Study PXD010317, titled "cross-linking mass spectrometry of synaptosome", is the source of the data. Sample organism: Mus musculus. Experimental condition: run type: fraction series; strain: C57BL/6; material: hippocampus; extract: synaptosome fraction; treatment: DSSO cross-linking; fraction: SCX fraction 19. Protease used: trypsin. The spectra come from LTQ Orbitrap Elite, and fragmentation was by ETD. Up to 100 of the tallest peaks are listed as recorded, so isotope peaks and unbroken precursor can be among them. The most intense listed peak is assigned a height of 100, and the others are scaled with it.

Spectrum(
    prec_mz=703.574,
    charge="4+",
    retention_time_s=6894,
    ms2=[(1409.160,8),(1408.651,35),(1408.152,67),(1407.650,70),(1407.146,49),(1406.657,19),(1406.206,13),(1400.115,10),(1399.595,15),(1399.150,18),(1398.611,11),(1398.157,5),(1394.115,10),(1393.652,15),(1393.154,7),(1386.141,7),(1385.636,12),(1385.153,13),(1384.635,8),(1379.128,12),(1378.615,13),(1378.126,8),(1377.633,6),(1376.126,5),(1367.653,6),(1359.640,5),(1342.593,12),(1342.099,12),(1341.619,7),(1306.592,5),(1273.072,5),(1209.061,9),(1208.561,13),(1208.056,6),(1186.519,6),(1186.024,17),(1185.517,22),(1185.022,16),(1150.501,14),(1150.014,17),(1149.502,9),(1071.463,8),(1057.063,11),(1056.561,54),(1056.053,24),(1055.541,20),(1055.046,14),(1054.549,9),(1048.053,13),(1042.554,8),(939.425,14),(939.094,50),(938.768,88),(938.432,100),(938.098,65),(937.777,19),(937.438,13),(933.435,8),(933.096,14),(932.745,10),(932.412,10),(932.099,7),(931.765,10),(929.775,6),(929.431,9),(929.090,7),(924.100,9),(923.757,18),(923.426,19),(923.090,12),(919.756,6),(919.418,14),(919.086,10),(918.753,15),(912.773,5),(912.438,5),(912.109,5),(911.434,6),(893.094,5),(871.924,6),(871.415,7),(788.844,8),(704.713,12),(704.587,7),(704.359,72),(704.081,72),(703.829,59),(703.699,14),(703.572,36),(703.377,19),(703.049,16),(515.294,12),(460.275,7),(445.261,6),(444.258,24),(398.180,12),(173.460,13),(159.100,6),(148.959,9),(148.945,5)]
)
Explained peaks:
398.180: c3
444.258: z4
445.261: z4 M+1
460.275: y4
515.294: z5
703.572: precursor⁴⁺
703.829: precursor⁴⁺ M+1
704.081: precursor⁴⁺ M+2
788.844: c13²⁺
871.415: z15²⁺
871.924: z15²⁺ M+1
1071.463: c9
1149.502: c19²⁺
1185.022: c20²⁺
1185.517: c20²⁺ M+1
1186.024: c20²⁺ M+2
1186.519: c20²⁺ M+3
1208.056: z21²⁺
1208.561: z21²⁺ M+1
1209.061: z21²⁺ M+2
1341.619: c23²⁺
Sequence: NHEMLEGNERYEGYC(+57.02)VDLAAEIAK, probability 0.99
Molecular formula: C119H183N33O42S2 | Bond coverage: 6 of 23 | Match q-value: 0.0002 | Protein match: Glutamate receptor 2 (Gria2, P23819) | Position in protein: 432-455 | Species: Mus musculus | Observed mass: 2810.267 Da | Stretches of unproven order: N1-E3, M4-E9, R10-G13, Y14-A19, E21-A23